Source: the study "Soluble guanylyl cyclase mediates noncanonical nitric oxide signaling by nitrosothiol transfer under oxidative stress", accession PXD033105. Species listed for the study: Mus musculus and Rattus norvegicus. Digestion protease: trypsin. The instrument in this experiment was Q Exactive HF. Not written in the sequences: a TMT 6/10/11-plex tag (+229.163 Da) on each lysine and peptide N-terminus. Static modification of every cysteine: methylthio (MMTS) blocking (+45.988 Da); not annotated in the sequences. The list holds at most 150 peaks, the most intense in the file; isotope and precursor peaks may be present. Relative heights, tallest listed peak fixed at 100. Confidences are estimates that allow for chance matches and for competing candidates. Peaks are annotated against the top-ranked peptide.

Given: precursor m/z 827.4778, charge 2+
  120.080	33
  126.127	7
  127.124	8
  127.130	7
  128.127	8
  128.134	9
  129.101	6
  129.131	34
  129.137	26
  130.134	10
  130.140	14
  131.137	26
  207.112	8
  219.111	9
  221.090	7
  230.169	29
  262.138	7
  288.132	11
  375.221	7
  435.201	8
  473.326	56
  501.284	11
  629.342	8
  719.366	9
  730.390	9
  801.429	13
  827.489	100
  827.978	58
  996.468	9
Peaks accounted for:
y2: 473.326
tag reporter: 129.131
tag ion: 230.169
tag reporter: 131.137
tag reporter: 129.137
tag reporter: 130.140
b6: 801.429
b3: 501.284
tag reporter: 130.134
tag reporter: 128.134
b5: 730.390
tag reporter: 128.127
b4: 629.342
tag reporter: 127.124
tag reporter: 126.127
tag reporter: 127.130
Best match: EAAQTAPSPVPK
Reliability: 0.90
Formula: C68[13C]8H126N16[15N]2O22 | Calculated mass: 1652.9503 Da | Precursor error: -5.6 ppm | Matched intensity: 50% | Precursor neutral mass: 1652.941 Da | Stretches of unproven order: E1-A3, P7-V10, P11-K12